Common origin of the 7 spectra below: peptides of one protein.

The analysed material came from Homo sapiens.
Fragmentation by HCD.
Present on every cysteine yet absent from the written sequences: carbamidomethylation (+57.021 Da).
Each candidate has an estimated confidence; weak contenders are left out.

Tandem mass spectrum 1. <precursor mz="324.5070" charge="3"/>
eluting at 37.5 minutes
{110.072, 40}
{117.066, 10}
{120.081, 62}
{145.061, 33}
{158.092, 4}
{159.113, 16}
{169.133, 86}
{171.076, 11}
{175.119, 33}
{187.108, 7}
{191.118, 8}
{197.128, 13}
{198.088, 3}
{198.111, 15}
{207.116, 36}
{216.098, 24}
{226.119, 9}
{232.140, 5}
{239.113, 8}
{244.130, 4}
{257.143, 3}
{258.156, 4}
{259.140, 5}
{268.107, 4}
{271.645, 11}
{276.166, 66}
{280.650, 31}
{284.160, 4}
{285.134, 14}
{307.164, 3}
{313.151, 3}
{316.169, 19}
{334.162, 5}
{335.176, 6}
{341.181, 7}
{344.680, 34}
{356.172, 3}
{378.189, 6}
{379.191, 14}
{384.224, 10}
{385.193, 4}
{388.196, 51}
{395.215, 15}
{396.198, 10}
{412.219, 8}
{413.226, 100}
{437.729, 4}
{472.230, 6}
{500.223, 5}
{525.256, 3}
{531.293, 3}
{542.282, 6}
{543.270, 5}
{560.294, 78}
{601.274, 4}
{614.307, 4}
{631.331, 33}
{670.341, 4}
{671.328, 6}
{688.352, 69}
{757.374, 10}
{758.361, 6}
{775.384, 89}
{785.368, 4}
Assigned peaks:
- y1, 175.119
- y2, 276.166
- y3, 413.226
- y3 2+, 207.116
- y4, 560.294
- y4 2+, 280.650
- y5, 631.331
- y5 2+, 316.169
- y6, 688.352
- y6 2+, 344.680
- y7, 775.384
- y7 2+, 388.196
- y8 2+, 437.729
- b2, 197.128
- b3, 284.160
- b4, 341.181
- b5, 412.219
- y1-NH3, 158.092
- y2-H2O, 258.156
- y2-NH3, 259.140
- y3-H2O, 395.215
- y3-NH3, 396.198
- y3-H2O 2+, 198.111
- y4-H2O, 542.282
- y4-NH3, 543.270
- y4-H2O 2+, 271.645
- y5-NH3, 614.307
- y5-H2O 2+, 307.164
- y6-H2O, 670.341
- y6-NH3, 671.328
- y7-H2O, 757.374
- y7-NH3, 758.361
- y7-H2O 2+, 379.191
- a2, 169.133
- a5, 384.224
- int SG-CO, 117.066
- int SG, 145.061
- int VS-CO, 159.113
- int VS, 187.108
- int SGA-H2O, 198.088
- int SGA, 216.098
- int VSG-H2O, 226.119
- int HT, 239.113
- int VSG, 244.130
- int FH, 285.134
- int AFH, 356.172
- immonium H, 110.072
- immonium F, 120.081
Likeliest peptide: PVSGAFHTR
Assignment confidence: high, 99%
Alternatives: none

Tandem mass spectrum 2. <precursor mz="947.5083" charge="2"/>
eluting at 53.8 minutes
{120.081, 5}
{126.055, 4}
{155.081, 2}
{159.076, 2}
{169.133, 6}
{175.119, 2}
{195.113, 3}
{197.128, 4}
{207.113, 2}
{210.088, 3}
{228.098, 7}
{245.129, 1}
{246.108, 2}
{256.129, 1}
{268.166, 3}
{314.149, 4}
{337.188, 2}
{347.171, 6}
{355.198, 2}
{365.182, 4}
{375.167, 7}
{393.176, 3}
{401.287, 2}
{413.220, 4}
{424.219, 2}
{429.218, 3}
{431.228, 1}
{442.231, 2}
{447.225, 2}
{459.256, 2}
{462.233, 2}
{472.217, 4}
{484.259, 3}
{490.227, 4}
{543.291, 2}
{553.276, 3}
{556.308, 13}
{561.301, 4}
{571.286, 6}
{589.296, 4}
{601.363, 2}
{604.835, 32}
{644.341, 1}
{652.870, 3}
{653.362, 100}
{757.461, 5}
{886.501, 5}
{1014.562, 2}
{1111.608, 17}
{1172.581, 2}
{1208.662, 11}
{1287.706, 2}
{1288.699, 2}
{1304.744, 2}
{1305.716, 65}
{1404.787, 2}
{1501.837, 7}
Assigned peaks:
- y1, 175.119
- y3, 401.287
- y5, 601.363
- y7, 757.461
- y8, 886.501
- y10, 1014.562
- y11, 1111.608
- y11 2+, 556.308
- y12, 1208.662
- y12 2+, 604.835
- y13, 1305.716
- y13 2+, 653.362
- y14, 1404.787
- y15, 1501.837
- b2, 159.076
- b3, 246.108
- b4, 393.176
- b5, 490.227
- b6, 589.296
- y13-H2O, 1287.706
- y13-NH3, 1288.699
- b3-H2O, 228.098
- b4-H2O, 375.167
- b5-H2O, 472.217
- b6-H2O, 571.286
- a4, 365.182
- a5, 462.233
- a6, 561.301
- int PG, 155.081
- int PV-CO, 169.133
- int PP, 195.113
- int PV, 197.128
- int FP, 245.129
- int SFPV, 431.228
- immonium F, 120.081
Likeliest peptide: ASSFPVPPPGAQ(+0.98)GVAELLR
Assignment confidence: high, 99%
Alternatives: none

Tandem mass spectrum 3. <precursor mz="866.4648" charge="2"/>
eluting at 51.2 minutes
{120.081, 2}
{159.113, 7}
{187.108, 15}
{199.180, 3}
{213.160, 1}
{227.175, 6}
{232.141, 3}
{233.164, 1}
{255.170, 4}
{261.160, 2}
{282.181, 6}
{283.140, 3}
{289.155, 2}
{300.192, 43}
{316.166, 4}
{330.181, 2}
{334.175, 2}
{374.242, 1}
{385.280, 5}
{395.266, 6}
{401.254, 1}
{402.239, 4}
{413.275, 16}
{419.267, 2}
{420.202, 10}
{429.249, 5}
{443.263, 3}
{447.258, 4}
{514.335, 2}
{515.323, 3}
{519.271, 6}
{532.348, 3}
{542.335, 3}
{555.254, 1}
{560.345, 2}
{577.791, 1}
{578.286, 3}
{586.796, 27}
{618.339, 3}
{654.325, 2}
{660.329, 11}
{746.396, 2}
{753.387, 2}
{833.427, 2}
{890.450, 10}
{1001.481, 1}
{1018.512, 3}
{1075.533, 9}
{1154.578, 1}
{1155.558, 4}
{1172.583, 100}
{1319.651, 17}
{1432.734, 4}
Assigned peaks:
- y2, 232.141
- y4, 420.202
- y5, 519.271
- y6, 618.339
- y7, 746.396
- y8, 833.427
- y9, 890.450
- y10, 1018.512
- y11, 1075.533
- y12, 1172.583
- y12 2+, 586.796
- y13, 1319.651
- y13 2+, 660.329
- y14, 1432.734
- b2, 187.108
- b3, 300.192
- b4, 413.275
- b5, 560.345
- y10-NH3, 1001.481
- y12-H2O, 1154.578
- y12-NH3, 1155.558
- y12-H2O 2+, 577.791
- y12-NH3 2+, 578.286
- b3-H2O, 282.181
- b4-H2O, 395.266
- b5-H2O, 542.335
- a2, 159.113
- a4, 385.280
- a5, 532.348
- int LL-CO, 199.180
- int VL, 213.160
- int LL, 227.175
- int LF-CO, 233.164
- int LF, 261.160
- int PGQ, 283.140
- int LLF, 374.242
- int PGQGSQ, 555.254
- immonium F, 120.081
Likeliest peptide: SVLLFPGQGSQVVGMGR
Assignment confidence: high, 99%
Alternatives: none

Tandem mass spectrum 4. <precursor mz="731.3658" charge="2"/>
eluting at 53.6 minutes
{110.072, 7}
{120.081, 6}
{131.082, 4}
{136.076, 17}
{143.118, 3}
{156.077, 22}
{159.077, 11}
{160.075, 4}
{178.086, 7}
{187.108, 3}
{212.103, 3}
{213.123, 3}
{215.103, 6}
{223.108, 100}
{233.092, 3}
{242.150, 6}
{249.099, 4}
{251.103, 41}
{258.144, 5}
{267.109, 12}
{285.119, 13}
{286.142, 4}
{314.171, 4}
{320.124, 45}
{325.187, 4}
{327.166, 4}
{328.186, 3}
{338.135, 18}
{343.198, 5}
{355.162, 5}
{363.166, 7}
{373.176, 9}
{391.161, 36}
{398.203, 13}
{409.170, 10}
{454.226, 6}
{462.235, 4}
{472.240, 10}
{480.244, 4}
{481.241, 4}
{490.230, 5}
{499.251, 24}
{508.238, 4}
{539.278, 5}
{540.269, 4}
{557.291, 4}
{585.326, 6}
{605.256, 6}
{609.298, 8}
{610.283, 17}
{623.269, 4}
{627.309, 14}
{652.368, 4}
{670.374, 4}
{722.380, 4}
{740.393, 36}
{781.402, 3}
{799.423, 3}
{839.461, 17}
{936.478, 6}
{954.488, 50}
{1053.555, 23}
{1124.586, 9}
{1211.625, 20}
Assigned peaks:
- y1, 156.077
- y2, 285.119
- y3, 398.203
- y4, 499.251
- y5, 627.309
- y6, 740.393
- y7, 839.461
- y8, 954.488
- y9, 1053.555
- y10, 1124.586
- y11, 1211.625
- b2, 251.103
- b3, 338.135
- b4, 409.170
- b5, 508.238
- b6, 623.269
- y2-H2O, 267.109
- y4-H2O, 481.241
- y5-H2O, 609.298
- y5-NH3, 610.283
- y6-H2O, 722.380
- y8-H2O, 936.478
- b2-H2O, 233.092
- b3-H2O, 320.124
- b4-H2O, 391.161
- b5-H2O, 490.230
- b6-H2O, 605.256
- a2, 223.108
- a5, 480.244
- int SA-CO, 131.082
- int SA, 159.077
- int VD-CO, 187.108
- int VD, 215.103
- int LQ, 242.150
- int SAV, 258.144
- int AVD, 286.142
- int VDV, 314.171
- int LQT-H2O, 325.187
- int DVL, 328.186
- int LQT, 343.198
- int QTLE, 472.240
- immonium H, 110.072
- immonium Y, 136.076
Likeliest peptide: SYSAVDVLQTLEH
Assignment confidence: high, 99%
Alternatives: none

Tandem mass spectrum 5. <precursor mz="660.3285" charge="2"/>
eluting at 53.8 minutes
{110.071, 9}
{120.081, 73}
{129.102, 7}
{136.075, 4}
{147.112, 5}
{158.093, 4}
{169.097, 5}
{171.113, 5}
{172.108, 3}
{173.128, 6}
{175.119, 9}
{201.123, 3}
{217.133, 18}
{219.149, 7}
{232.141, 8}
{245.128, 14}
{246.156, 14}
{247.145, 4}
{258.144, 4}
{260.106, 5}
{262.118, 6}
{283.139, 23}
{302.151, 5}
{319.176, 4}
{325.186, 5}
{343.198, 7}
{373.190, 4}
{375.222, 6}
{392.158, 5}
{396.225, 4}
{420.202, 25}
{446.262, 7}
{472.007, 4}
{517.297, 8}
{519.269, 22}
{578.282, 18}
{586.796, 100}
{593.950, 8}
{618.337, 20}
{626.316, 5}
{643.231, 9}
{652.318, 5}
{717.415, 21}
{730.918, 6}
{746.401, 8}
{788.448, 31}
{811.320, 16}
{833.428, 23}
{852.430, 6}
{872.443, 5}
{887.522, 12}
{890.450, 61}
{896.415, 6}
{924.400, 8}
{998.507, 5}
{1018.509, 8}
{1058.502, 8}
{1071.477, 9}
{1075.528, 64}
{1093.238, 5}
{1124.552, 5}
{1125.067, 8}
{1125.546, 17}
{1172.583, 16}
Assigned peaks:
- y1, 175.119
- y2, 232.141
- y4, 420.202
- y5, 519.269
- y6, 618.337
- y7, 746.401
- y8, 833.428
- y9, 890.450
- y10, 1018.509
- y11, 1075.528
- y12, 1172.583
- y12 2+, 586.796
- b2, 245.128
- b3, 302.151
- y1-NH3, 158.093
- y9-H2O, 872.443
- y11-NH3, 1058.502
- y12-NH3 2+, 578.282
- a2, 217.133
- int PGQ, 283.139
- immonium F, 120.081
Likeliest peptide: FPGQGSQVVGMGR
Assignment confidence: high, 99%
Alternatives: none

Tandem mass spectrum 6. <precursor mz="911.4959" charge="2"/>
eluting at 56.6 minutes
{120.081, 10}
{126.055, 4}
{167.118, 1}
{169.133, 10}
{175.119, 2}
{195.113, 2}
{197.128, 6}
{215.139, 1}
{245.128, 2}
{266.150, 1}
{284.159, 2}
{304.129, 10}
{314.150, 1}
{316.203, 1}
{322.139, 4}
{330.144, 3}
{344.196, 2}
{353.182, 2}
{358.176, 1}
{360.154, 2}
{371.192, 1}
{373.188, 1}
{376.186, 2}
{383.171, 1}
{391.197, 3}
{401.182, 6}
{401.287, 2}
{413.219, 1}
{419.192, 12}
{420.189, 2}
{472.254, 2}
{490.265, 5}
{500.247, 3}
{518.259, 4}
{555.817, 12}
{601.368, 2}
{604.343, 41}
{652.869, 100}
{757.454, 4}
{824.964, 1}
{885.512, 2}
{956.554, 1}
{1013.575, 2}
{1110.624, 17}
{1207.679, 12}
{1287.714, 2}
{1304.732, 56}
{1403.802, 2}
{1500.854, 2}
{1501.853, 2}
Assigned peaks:
- y1, 175.119
- y3, 401.287
- y5, 601.368
- y7, 757.454
- y8, 885.512
- y9, 956.554
- y10, 1013.575
- y11, 1110.624
- y11 2+, 555.817
- y12, 1207.679
- y12 2+, 604.343
- y13, 1304.732
- y13 2+, 652.869
- y14, 1403.802
- y15, 1500.854
- b3, 322.139
- b4, 419.192
- b5, 518.259
- y13-NH3, 1287.714
- b3-H2O, 304.129
- b4-H2O, 401.182
- b5-H2O, 500.247
- a4, 391.197
- a5, 490.265
- int PP-CO, 167.118
- int PV-CO, 169.133
- int PP, 195.113
- int PV, 197.128
- int FP, 245.128
- int FPV, 344.196
- immonium F, 120.081
- y15 M+1, 1501.853
Likeliest peptide: SSFPVPPPGAQGVAELLR
Assignment confidence: high, 99%
Alternatives: none

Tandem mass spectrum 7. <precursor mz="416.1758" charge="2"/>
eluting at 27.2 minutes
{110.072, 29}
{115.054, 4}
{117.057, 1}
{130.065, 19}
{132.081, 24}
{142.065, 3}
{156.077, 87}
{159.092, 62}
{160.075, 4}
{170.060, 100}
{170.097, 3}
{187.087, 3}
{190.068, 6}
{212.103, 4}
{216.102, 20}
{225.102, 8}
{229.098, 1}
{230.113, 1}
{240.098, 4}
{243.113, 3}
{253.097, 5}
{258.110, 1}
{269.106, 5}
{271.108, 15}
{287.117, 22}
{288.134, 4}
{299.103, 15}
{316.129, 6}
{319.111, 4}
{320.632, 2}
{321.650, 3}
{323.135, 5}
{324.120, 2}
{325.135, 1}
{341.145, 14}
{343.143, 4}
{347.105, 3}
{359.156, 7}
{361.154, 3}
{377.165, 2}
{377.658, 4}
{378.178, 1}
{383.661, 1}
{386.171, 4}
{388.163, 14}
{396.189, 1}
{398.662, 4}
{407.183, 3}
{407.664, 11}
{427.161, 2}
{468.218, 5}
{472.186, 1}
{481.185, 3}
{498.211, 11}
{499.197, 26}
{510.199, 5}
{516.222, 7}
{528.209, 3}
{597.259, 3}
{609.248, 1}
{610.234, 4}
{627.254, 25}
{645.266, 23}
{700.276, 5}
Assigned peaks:
- y1, 156.077
- y2, 287.117
- y3, 388.163
- y4, 516.222
- y5, 645.266
- y5 2+, 323.135
- b2, 316.129
- y2-H2O, 269.106
- y4-H2O, 498.211
- y4-NH3, 499.197
- y5-H2O, 627.254
- b3-NH3, 427.161
- b4-NH3, 528.209
- a2, 288.134
- parent-NH3 2+, 407.664
- int QT-H2O, 212.103
- int QT, 230.113
- int EQ-H2O, 240.098
- int EQ, 258.110
- int EQT-H2O, 341.145
- int QTM-H2O, 343.143
- int EQT, 359.156
- int QTM, 361.154
- immonium H, 110.072
- immonium W, 159.092
Likeliest peptide: WEQTMH
Assignment confidence: high, 99%
Alternatives: none

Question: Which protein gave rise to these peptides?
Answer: Malonyl-CoA-acyl carrier protein transacylase, mitochondrial (MCAT, Q8IVS2).

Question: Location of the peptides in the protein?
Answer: ASSFPVPPPGAQGVAELLR (22-40), SSFPVPPPGAQGVAELLR (23-40), SVLLFPGQGSQVVGMGR (63-79), FPGQGSQVVGMGR (67-79), PVSGAFHTR (264-272), WEQTMH (326-331), SYSAVDVLQTLEH (368-380).

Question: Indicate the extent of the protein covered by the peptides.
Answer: Together they cover 64 out of 390 residues (16%).